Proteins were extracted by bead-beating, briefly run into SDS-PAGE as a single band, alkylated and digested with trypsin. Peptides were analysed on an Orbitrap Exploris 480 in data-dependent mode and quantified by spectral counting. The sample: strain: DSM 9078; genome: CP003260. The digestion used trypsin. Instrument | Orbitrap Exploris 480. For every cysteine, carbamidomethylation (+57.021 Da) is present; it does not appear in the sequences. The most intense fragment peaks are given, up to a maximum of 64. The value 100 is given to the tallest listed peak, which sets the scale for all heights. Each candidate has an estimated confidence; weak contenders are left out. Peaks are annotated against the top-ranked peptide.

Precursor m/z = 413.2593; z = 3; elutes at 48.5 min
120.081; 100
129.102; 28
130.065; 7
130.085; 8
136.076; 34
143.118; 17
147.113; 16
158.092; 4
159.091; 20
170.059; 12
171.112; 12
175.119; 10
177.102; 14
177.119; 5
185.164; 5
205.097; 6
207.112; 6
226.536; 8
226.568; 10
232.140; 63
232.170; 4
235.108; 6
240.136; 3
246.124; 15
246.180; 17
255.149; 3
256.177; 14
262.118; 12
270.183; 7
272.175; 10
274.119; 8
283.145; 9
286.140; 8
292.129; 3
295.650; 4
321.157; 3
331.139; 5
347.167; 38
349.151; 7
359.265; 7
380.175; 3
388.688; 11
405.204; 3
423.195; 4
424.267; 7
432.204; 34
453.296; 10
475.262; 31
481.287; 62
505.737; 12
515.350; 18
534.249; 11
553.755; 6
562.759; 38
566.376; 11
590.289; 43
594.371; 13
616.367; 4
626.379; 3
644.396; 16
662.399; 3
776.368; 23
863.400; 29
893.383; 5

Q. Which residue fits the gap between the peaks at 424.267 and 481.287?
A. It works out to 57.020, which fits glycine (G) (residue mass 57.021).

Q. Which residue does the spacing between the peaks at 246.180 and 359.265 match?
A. Gap: 113.085 | Match: leucine or isoleucine (L/I) | Residue mass: 113.084

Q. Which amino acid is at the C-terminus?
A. Lysine, written K.

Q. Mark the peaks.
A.
mz,ion
120.08,b2-17^2
129.10,y1-18
130.09,y1-17
147.11,y1
177.12,b3^2
232.14,b5-18^2
246.18,y2
256.18,b2
270.18,internal-GVI
286.14,internal-EGV
359.27,y3
424.27,b4
453.30,a5
481.29,b5
515.35,y5
566.38,a6
594.37,b6
626.38,y6-18
644.40,y6

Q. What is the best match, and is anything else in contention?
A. RVPAGLEGVIVK, 99%

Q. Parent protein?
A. Periplasmic serine protease, Do/DeqQ family (Ferpe_1289, H9UCX6), residues 385 to 396.